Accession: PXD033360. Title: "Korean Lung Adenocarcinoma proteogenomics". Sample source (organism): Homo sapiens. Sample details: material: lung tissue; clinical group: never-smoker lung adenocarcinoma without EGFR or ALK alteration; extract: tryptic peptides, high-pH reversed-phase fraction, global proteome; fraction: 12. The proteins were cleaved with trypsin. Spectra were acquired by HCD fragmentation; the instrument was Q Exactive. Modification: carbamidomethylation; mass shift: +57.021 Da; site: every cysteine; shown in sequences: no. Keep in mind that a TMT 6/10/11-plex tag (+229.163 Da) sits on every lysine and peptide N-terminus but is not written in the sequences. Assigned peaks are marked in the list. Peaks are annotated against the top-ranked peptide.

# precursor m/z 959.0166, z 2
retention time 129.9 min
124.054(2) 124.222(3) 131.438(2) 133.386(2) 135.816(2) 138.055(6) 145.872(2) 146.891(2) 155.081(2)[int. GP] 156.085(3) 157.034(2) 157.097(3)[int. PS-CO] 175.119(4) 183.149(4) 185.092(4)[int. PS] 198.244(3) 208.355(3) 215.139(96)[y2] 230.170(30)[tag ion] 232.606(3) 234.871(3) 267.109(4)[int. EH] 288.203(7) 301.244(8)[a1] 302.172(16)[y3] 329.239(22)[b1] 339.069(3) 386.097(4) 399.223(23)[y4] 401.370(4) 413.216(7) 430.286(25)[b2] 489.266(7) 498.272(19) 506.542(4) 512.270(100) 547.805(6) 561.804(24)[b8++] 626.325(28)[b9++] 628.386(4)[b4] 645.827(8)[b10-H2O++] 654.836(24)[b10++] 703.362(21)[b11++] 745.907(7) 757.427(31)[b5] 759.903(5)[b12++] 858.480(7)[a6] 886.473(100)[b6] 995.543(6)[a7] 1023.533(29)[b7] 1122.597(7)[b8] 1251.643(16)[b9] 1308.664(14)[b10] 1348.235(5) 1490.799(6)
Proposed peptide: VTPTEEHVEGPLPSPV
Probability: 90%
Calculated mass: 1916.0094 Da; Precursor error: +4.8 ppm; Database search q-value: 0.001; Organism: Homo sapiens; Neutral mass: 1916.019 Da; Peptide ends: one end was not made by the enzyme